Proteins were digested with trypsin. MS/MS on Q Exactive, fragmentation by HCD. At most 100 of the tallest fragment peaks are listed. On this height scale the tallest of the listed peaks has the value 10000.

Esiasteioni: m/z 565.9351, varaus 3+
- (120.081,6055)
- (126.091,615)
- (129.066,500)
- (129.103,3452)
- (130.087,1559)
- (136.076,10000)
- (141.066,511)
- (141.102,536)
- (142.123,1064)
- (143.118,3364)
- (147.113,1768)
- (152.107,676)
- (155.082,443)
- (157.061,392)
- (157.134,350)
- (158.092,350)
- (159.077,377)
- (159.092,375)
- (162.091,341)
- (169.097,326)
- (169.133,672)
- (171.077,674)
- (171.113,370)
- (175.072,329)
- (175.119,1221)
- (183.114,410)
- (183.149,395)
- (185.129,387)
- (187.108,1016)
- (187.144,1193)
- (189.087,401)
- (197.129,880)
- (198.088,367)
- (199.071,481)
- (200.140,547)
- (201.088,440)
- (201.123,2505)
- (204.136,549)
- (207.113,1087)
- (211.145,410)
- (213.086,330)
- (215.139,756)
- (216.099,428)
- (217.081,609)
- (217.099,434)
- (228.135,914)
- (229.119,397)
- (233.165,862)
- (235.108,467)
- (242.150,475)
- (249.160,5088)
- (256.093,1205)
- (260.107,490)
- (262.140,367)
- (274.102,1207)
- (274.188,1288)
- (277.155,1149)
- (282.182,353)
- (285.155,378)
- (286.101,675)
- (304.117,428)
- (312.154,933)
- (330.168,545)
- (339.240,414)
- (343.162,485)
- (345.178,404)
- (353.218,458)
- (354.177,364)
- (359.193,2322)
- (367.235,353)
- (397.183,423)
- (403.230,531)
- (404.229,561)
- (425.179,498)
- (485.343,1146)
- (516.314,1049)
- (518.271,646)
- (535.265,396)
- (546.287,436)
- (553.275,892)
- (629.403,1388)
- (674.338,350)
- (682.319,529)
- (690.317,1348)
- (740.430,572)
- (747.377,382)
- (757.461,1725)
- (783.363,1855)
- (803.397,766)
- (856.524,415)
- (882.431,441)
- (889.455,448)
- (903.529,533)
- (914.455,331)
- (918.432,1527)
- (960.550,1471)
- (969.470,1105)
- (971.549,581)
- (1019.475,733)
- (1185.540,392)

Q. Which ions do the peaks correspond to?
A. {"Imm-F": 120.081, "y1-H2O": 129.103, "y1-NH3": 130.087, "Imm-Y": 136.076, "y1": 147.113, "a2": 249.160, "y2": 262.140, "b2": 277.155, "internal SSE": 304.117, "internal VTE-H2O": 312.154, "internal VTE": 330.168, "y3": 359.193, "internal TEGH": 425.179, "y5-H2O": 535.265, "y5": 553.275, "y6": 682.319, "y7": 783.363, "y8": 882.431, "y9": 969.470, "y11": 1185.540}

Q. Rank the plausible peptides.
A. YLFSSESVTEGHPDK
Match confidence: 99%